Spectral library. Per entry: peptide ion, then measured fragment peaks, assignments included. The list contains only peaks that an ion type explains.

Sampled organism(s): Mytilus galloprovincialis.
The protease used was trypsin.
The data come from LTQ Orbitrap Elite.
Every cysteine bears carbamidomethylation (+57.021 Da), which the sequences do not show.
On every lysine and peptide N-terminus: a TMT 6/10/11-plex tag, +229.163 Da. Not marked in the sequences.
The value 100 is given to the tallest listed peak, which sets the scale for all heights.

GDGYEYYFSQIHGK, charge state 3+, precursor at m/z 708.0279
1) 110.071 | 90 [imm. H]
2) 120.081 | 50 [imm. F]
3) 136.076 | 48 [imm. Y]
4) 230.170 | 100 [intact tag]
5) 285.682 | 8 [y3++]
6) 376.276 | 17 [y1+]
7) 433.297 | 31 [y2+]
8) 570.357 | 19 [y3+]
9) 622.304 | 11 [b4+]
10) 723.351 | 10 [a5+]
11) 751.347 | 43 [b5+]
12) 886.414 | 8 [a6+]
13) 914.410 | 26 [b6+]
14) 1077.473 | 11 [b7+]
Confidence: 99%

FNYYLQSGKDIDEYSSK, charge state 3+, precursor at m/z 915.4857
1) 136.076 | 15 [imm. Y]
2) 230.170 | 100 [intact tag]
3) 349.244 | 11 [a1+]
4) 376.276 | 6 [y1+]
5) 377.238 | 17 [b1+]
6) 463.313 | 5 [y2+]
7) 491.281 | 22 [b2+]
8) 550.340 | 10 [y3+]
9) 626.350 | 19 [a3+]
10) 654.345 | 23 [b3+]
11) 713.404 | 10 [y4+]
12) 789.413 | 11 [a4+]
13) 817.408 | 19 [b4+]
14) 842.447 | 13 [y5+]
15) 930.492 | 11 [b5+]
16) 957.473 | 9 [y6+]
17) 1070.548 | 8 [y7+]
18) 1185.576 | 6 [y8+]
19) 1674.874 | 8 [b10+]
Confidence: 99%

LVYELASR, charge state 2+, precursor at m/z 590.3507
1) 136.075 | 100 [imm. Y]
2) 175.119 | 8 [y1+]
3) 230.170 | 56 [intact tag]
4) 315.259 | 13 [a1+]
5) 343.254 | 18 [b1+]
6) 442.323 | 6 [b2+]
7) 605.387 | 6 [b3+]
8) 734.429 | 13 [b4+]
9) 1179.697 | 19 [precursor+]
Confidence: 98%

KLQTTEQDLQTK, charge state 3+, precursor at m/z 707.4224
1) 230.170 | 100 [intact tag]
2) 294.218 | 10 [b1++]
3) 376.275 | 31 [y1+]
4) 477.323 | 40 [y2+]
5) 559.434 | 22 [a1+]
6) 587.427 | 30 [b1+]
7) 588.356 | 13 [y3-NH3+]
8) 605.381 | 31 [y3+]
9) 672.513 | 14 [a2+]
10) 700.508 | 14 [b2+]
11) 718.465 | 21 [y4+]
12) 800.573 | 15 [a3+]
13) 828.567 | 37 [b3+]
14) 833.492 | 16 [y5+]
15) 901.618 | 20 [a4+]
16) 929.616 | 17 [b4+]
17) 961.550 | 8 [y6+]
18) 1002.671 | 11 [a5+]
19) 1030.657 | 20 [b5+]
20) 1287.769 | 9 [b7+]
21) 1385.768 | 8 [b8-NH3+]
22) 1402.794 | 65 [b8+]
Confidence: 99%

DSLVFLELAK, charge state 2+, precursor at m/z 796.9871
1) 230.170 | 100 [intact tag]
2) 345.198 | 34 [b1+]
3) 376.276 | 39 [y1+]
4) 404.237 | 15 [a2+]
5) 432.228 | 61 [b2+]
6) 447.313 | 21 [y2+]
7) 517.318 | 43 [a3+]
8) 545.312 | 76 [b3+]
9) 560.397 | 22 [y3+]
10) 644.382 | 74 [b4+]
11) 791.452 | 62 [b5+]
12) 802.521 | 20 [y5+]
Confidence: 99%

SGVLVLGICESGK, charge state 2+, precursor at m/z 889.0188
1) 230.170 | 100 [intact tag]
2) 289.208 | 10 [a1+]
3) 374.225 | 18 [b2+]
4) 376.275 | 20 [y1+]
5) 473.293 | 48 [b3+]
6) 520.329 | 15 [y3+]
7) 558.381 | 11 [a4+]
8) 586.376 | 48 [b4+]
9) 685.446 | 28 [b5+]
10) 798.528 | 11 [b6+]
11) 809.404 | 13 [y5+]
12) 855.547 | 8 [b7+]
13) 979.503 | 12 [y7+]
14) 1092.584 | 13 [y8+]
Confidence: 99%